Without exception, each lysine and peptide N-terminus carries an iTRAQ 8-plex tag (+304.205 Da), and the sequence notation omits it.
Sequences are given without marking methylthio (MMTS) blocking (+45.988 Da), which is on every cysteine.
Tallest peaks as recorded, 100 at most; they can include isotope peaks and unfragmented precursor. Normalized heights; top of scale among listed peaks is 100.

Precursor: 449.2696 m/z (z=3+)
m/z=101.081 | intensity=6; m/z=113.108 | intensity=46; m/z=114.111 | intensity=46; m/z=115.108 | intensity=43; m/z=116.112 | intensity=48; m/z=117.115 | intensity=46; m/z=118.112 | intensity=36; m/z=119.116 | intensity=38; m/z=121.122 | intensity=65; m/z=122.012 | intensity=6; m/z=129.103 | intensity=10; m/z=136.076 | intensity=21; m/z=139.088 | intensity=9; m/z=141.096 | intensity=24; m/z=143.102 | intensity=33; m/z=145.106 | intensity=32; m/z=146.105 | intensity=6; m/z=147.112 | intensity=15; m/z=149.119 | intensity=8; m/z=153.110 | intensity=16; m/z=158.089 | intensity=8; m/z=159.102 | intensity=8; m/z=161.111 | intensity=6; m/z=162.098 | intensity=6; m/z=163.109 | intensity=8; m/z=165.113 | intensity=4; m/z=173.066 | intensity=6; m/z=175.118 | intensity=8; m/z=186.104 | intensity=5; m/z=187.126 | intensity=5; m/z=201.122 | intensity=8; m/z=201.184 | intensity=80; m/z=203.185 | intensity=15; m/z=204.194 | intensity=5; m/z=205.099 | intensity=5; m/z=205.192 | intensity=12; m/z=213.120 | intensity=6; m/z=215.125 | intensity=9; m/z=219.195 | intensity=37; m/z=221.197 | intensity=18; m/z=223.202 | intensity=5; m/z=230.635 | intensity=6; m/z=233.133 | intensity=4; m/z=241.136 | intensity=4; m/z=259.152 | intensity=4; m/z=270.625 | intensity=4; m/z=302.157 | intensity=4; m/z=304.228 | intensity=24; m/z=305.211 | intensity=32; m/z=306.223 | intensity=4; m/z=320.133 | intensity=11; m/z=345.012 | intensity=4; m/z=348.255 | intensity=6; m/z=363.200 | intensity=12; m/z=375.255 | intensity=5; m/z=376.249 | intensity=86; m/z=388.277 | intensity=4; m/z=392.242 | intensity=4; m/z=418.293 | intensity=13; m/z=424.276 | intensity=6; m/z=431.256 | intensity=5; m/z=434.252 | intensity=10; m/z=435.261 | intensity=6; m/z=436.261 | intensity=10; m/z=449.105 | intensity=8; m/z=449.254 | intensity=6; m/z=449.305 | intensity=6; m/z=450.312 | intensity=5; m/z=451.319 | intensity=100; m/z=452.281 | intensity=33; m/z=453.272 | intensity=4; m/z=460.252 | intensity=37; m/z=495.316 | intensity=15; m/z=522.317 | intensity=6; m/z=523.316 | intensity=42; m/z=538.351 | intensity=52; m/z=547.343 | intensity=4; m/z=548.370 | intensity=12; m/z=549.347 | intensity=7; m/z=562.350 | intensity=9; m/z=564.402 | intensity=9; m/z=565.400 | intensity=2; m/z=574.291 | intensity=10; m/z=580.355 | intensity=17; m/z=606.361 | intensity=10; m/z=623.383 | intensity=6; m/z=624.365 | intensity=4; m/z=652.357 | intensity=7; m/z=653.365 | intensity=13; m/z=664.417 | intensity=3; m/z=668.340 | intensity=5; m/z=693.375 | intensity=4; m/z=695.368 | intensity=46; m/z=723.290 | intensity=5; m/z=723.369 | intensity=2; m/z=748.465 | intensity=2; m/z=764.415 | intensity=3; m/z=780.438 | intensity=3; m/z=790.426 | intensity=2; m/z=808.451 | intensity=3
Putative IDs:
#1 AFGDLSK	90%
Mods: only the fixed ones; Error: +0.5 ppm; Intensity explained: 46%; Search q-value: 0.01; Organism: Homo sapiens; Observed mass: 1344.787 Da; Order taken from the database: G3-D4
Peaks accounted for:
113.108	reporter
114.111	reporter
115.108	reporter
116.112	reporter
117.115	reporter
118.112	reporter
119.116	reporter
121.122	reporter
305.211	tag ion
348.255	a1
376.249	b1
451.319	y1
523.316	b2
538.351	y2
695.368	b4
808.451	b5

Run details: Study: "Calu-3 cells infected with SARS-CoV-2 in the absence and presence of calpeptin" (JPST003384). Organism(s): Homo sapiens. Experimental condition: strain: Calu-3; material: cells. Proteolysis was carried out with trypsin. MS used: TripleTOF 5600.